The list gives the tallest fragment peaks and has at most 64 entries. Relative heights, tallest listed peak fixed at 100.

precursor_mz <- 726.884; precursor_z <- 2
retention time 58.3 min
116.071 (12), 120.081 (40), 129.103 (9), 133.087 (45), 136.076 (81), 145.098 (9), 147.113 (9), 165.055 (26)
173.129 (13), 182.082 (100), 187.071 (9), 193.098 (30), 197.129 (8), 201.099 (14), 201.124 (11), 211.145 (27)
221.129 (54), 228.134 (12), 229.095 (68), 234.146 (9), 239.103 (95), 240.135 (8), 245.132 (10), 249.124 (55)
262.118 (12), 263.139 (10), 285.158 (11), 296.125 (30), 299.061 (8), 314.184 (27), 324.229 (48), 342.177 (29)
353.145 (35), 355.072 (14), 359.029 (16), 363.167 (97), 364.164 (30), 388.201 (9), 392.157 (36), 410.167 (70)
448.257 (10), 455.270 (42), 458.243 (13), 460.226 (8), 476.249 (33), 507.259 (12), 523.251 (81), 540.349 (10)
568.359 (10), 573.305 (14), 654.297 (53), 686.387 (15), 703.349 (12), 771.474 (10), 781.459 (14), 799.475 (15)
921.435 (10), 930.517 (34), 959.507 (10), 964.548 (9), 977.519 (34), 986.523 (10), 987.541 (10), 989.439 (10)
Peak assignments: y1 +Y = 182.082 | y2 +G = 239.103 | y3 +G = 296.125 | y4 +G = 353.145 | y5 +G = 410.167 | y6 +L = 523.251 | y7 +M = 654.297 | y10 +PLL = 977.519 | b2 +TF = 249.124 | b3 +N = 363.167 | b4 +L = 476.249 | b5 +P = 573.305 | b6 +L = 686.387 | b7 +L = 799.475 | b8 +M = 930.517 | b4-H2O = 458.243 | b7-H2O = 781.459 | a2 = 221.129 | a4 = 448.257 | a7 = 771.474 | internal LP = 211.145 | internal NL = 228.134 | internal GGGG = 229.095 | internal LM = 245.132 | internal FN = 262.118 | internal LGGG = 285.158 | internal LPL = 324.229 | internal PLLM = 455.270 | immonium F = 120.081 | immonium Y = 136.076
Top candidate: TFNLPLLMLGGGGY
Probability correct: 0.99
Other candidates: nothing close
Mods: none
From protein: Histone deacetylase 2 (HDAC2, Q92769)
Measured neutral mass: 1451.753 Da

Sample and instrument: The origin of the sample is Homo sapiens. For these spectra the fragmentation method was HCD.